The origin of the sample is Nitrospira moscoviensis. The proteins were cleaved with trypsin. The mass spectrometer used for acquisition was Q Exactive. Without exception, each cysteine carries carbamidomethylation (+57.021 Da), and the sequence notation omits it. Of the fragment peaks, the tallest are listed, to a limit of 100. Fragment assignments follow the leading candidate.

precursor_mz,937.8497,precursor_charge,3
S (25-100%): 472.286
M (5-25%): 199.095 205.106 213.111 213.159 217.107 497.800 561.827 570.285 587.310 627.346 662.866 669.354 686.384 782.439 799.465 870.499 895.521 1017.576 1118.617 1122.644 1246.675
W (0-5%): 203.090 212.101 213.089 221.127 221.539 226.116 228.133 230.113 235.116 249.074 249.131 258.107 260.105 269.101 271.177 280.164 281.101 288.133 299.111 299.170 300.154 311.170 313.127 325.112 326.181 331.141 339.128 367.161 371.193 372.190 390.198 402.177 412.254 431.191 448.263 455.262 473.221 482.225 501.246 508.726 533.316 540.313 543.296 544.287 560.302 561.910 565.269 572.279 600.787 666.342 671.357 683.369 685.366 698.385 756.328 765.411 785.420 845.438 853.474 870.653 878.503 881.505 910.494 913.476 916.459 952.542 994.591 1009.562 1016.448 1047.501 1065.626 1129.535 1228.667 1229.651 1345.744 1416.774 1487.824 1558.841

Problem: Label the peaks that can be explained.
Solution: 472.286 is y4, 587.310 is y5, 686.384 is y6, 799.465 is y7, 870.499 is y8, 1017.576 is y9, 1118.617 is y10, 1246.675 is y11, 1345.744 is y12, 1416.774 is y13, 1487.824 is y14, 1558.841 is y15, 213.159 is b2, 412.254 is b4, 540.313 is b5, 669.354 is b6, 782.439 is b7, 895.521 is b8, 994.591 is b9, 1065.626 is b10, 1122.644 is b11, 271.177 is y2-NH3, 455.262 is y4-NH3, 228.133 is y4-NH3^2, 570.285 is y5-NH3, 853.474 is y8-NH3, 1228.667 is y11-H2O, 1229.651 is y11-NH3, 765.411 is b7-NH3, 878.503 is b8-NH3, 212.101 is int QT-H2O, 230.113 is int QT, 258.107 is int QE, 260.105 is int AGM, 299.170 is int VAQ, 331.141 is int AGMA, 371.193 is int QEL

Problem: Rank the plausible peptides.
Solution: IVAQQELIVAGMAAAVQTFALVDPSLR
Estimated confidence: secure

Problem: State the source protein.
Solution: Probable nicotinate-nucleotide pyrophosphorylase [carboxylating] (nadC, A0A0K2GD52), residues 42 to 68.

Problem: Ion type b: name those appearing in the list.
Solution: b2, b4, b5, b6, b7, b8, b9, b10 and b11.

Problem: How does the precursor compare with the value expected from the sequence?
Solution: Against the calculated m/z of 937.8528, the error is -3.3 ppm.

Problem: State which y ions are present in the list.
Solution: y4, y5, y6, y7, y8, y9, y10, y11, y12, y13, y14 and y15.